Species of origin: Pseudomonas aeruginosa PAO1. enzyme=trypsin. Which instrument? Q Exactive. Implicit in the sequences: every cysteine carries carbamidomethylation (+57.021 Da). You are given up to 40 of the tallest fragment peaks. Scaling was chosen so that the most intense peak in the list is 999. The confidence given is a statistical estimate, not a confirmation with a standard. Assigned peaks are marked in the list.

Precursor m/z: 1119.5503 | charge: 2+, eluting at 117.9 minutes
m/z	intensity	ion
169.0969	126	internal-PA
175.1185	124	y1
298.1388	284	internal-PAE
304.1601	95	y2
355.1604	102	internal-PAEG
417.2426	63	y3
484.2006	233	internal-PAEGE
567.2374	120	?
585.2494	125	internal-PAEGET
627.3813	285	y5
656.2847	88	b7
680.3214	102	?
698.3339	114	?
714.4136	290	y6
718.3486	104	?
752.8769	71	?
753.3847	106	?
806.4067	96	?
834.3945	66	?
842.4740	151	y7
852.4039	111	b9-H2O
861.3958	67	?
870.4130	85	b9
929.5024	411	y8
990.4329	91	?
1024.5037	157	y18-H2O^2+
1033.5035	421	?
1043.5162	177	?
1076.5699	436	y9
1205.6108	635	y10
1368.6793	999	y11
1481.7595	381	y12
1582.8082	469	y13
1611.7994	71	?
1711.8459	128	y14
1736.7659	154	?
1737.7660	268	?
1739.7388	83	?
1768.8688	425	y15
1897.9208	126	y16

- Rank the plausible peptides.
    ATPAEGETLYEFSQSPLLER [0.99]

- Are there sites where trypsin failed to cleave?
  There are none.